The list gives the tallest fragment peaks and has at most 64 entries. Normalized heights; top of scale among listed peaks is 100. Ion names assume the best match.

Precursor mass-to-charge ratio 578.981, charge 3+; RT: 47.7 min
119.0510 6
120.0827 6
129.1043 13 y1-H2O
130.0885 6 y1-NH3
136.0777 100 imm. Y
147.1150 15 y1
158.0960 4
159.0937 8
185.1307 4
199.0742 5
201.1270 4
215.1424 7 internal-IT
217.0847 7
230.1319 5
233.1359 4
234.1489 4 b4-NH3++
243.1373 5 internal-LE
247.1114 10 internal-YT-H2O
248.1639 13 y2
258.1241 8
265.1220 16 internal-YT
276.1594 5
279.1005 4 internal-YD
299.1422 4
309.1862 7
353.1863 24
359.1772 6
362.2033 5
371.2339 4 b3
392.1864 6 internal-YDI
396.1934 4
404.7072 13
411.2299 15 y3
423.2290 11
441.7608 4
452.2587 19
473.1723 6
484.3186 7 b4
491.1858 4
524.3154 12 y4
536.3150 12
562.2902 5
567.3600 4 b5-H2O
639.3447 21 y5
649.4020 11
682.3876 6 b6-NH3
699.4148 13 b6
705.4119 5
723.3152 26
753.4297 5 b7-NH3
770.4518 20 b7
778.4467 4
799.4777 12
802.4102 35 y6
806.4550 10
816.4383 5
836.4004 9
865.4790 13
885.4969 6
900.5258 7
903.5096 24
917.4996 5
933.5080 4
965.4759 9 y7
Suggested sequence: KLEITNAYYDIYTK
Confidence: 99%
Molecular formula: C81H123N17O25
Bond coverage: 10 of 13
Protein: Uncharacterized protein (CKN69_04180, A0A7Z8G6F3)
Residues: 479-492
Organism: Carnobacterium divergens
Measured neutral mass: 1733.921 Da
Probably co-isolated: EYSEILFEK, 2+, precursor 579.30. Ions: y2 276.16, y3 423.23, y4 536.32, y5 649.40, y6 778.45, y7 865.48

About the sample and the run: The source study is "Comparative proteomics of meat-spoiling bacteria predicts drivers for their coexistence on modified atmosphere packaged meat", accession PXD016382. Recorded for this sample: material: bacterial cells; medium: meat simulation medium; time: exponential growth phase. Digestion enzyme: trypsin. Fragmentation by HCD; spectra measured on Q Exactive HF-X.